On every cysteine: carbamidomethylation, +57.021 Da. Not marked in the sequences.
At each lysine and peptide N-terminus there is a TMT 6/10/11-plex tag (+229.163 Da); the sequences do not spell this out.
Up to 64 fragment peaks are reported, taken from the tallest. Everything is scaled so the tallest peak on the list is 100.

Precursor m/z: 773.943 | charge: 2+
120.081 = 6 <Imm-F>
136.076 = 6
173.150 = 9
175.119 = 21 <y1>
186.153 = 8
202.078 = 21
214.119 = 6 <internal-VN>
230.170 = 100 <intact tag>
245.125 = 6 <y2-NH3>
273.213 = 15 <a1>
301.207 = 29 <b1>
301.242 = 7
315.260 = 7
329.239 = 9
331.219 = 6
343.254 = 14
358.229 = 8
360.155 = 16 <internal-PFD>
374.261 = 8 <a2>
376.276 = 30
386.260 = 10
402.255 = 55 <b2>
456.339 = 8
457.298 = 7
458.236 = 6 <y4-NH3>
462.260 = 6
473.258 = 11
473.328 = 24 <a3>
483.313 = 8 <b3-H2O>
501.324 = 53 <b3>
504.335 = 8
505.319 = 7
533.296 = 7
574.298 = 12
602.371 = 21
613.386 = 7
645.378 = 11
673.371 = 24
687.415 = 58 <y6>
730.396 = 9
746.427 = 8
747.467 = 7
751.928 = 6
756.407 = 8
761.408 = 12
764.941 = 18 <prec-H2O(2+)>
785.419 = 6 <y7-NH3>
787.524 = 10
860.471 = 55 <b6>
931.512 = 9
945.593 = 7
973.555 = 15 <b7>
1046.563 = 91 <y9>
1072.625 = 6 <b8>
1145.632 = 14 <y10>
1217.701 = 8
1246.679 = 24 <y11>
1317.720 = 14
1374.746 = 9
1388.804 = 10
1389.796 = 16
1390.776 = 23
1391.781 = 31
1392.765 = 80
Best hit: ATVPFDIVNVSR
Confidence in the match: 0.99
Formula: C67[13C]4H116N17[15N]O20; Calculated mass: 1545.8718 Da; Intensity explained: 55%; Bond coverage: 7 of 11; Termini: one end was not made by the enzyme; Residues whose order the peaks leave open: P4-D6, N9-S11

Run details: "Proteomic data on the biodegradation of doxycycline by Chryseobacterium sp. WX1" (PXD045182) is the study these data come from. Organism(s): Chryseobacterium sp. P567. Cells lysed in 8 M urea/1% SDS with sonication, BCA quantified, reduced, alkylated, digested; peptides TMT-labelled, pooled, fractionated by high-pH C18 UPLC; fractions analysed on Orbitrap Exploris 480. The sample: strain: WX1; material: cells; time: 24 h; medium: doxycycline degradation medium. Proteins were subjected to digestion with trypsin. Data were collected with HCD fragmentation on Orbitrap Exploris 480.